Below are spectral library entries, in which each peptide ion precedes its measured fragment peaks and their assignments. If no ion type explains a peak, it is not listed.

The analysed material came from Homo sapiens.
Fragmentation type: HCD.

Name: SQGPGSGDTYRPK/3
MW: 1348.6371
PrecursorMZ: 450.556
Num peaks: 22
127.087 38 int GP-CO
129.102 32 y1-H2O
155.082 44 int GP
199.072 27 b2-NH3
212.103 9 int GPG
216.099 71 b2
244.167 28 y2
254.163 8 int RP
332.694 11 y5²⁺
400.268 14 y3
462.233 13 y8²⁺
530.266 12 y10-H2O²⁺
539.271 64 y10²⁺
558.778 14 y11-H2O²⁺
563.328 36 y4
567.782 100 y11²⁺
664.383 50 y5
779.411 23 y6
836.424 60 y7
923.462 28 y8
962.469 9 y9-H2O
980.481 73 y9
Reliability: 99%

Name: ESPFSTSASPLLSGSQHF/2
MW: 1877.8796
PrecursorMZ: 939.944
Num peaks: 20
217.133 49 int PF-CO
245.128 36 int PF
296.123 29 b3-H2O
303.144 29 y2
314.149 13 int SPF-H2O
332.159 39 int SPF
443.192 10 b4-H2O
530.225 6 b5-H2O
575.255 22 y5
662.289 51 y6
775.368 20 y7
822.903 10 y16-H2O²⁺
831.912 25 y16²⁺
876.374 7 b9-H2O
985.508 100 y9
1072.541 70 y10
1143.576 41 y11
1230.604 52 y12
1331.654 35 y13
1418.686 43 y14
Reliability: 99%

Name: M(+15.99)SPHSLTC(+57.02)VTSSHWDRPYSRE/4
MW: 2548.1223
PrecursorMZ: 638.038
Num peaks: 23
110.072 18 Imm-H
133.043 19 Imm-C(cam)
136.076 13 Imm-Y
201.124 5 int SL
207.080 11 a2
507.569 10 y12³⁺
554.761 12 y8²⁺
579.519 12 y19⁴⁺
622.036 12 p-CH4SO⁴⁺
623.294 10 y9²⁺
633.536 9 p-H2O⁴⁺
633.786 9 p-NH3⁴⁺
666.805 17 y10²⁺
710.328 44 y11²⁺
740.004 13 y18³⁺
752.338 17 b7-H2O
760.849 100 y12²⁺
772.354 12 y19³⁺
807.410 8 y6
810.386 27 y13²⁺
890.392 14 y14²⁺
930.378 5 b8
940.926 8 y15²⁺
Reliability: 99%

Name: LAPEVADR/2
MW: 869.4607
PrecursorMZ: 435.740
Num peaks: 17
143.120 4 int VA-CO
157.136 8 a2
171.115 4 int VA
175.121 5 y1
185.131 7 b2
187.073 2 int AD
199.111 4 int PE-CO
227.105 11 int PE
326.175 3 int PEV
334.676 2 y6-H2O²⁺
343.681 100 y6²⁺
361.187 5 y3
379.199 2 y7²⁺
460.257 14 y4
512.239 1 int PEVAD
589.302 9 y5
686.355 25 y6
Reliability: 99%